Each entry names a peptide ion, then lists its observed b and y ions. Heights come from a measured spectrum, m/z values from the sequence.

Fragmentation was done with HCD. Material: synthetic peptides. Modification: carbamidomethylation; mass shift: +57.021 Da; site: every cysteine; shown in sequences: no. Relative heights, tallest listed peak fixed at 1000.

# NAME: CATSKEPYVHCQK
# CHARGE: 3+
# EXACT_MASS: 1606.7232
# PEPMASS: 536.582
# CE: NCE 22
147.113,"10" y1+
232.075,"230" b2+
286.634,"100" y4++
333.123,"60" b3+
336.168,"80" y5++
387.676,"80" b7++
435.202,"90" y3+
466.226,"470" y7++
469.208,"100" b8++
518.742,"110" b9++
572.261,"250" y4+
587.271,"70" b10++
594.795,"40" y9++
638.311,"160" y10++
667.287,"20" b11++
671.329,"160" y5+
677.292,"210" b6+
688.835,"1000" y11++
724.354,"120" y12++
731.316,"80" b12++
931.445,"80" y7+
937.408,"70" b8+
1036.477,"70" b9+
1060.488,"20" y8+
//

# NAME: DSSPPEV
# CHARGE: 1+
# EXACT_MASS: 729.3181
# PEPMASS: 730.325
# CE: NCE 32
203.066,"30" b2+
290.098,"50" b3+
344.182,"250" y3+
387.151,"40" b4+
441.234,"1000" y4+
484.204,"20" b5+
528.266,"60" y5+
613.246,"20" b6+
//

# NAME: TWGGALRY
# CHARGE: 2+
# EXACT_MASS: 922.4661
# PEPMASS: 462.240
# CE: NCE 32
182.081,"40" y1+
288.134,"80" b2+
338.182,"20" y2+
451.266,"30" y3+
522.303,"20" y4+
579.325,"90" y5+
636.346,"1000" y6+
822.426,"40" y7+
//

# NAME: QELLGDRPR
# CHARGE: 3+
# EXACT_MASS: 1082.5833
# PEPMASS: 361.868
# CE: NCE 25
175.119,"40" y1+
214.640,"260" y3++
258.108,"10" b2+
272.154,"30" y4++
272.172,"60" y2+
300.664,"940" y5++
357.206,"1000" y6++
413.748,"800" y7++
428.273,"30" y3+
455.243,"20" b8++
478.270,"170" y8++
600.321,"30" y5+
//

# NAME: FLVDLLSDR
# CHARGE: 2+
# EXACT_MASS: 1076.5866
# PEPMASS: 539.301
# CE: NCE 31
175.119,"100" y1+
261.160,"460" b2+
290.146,"30" y2+
360.228,"20" b3+
377.178,"160" y3+
475.255,"30" b4+
490.262,"170" y4+
603.346,"280" y5+
718.373,"540" y6+
817.441,"1000" y7+
930.525,"110" y8+
//

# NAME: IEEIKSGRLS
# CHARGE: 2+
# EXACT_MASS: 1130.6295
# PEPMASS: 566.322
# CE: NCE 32
243.134,"680" b2+
324.195,"80" y6++
372.177,"610" b3+
380.737,"130" y7++
432.257,"150" y4+
445.259,"240" y8++
457.259,"140" b8++
485.261,"50" b4+
509.780,"490" y9++
513.801,"30" b9++
519.289,"860" y5+
613.356,"10" b5+
647.383,"1000" y6+
700.388,"30" b6+
760.468,"480" y7+
889.510,"630" y8+
1018.553,"180" y9+
//

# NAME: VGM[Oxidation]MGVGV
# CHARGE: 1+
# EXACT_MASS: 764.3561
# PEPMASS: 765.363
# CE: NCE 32
157.097,"90" b2+
175.108,"80" y2+
274.176,"50" y3+
304.133,"1000" b3+
331.198,"50" y4+
435.173,"190" b4+
462.238,"240" y5+
492.194,"780" b5+
591.263,"260" b6+
648.284,"50" b7+
//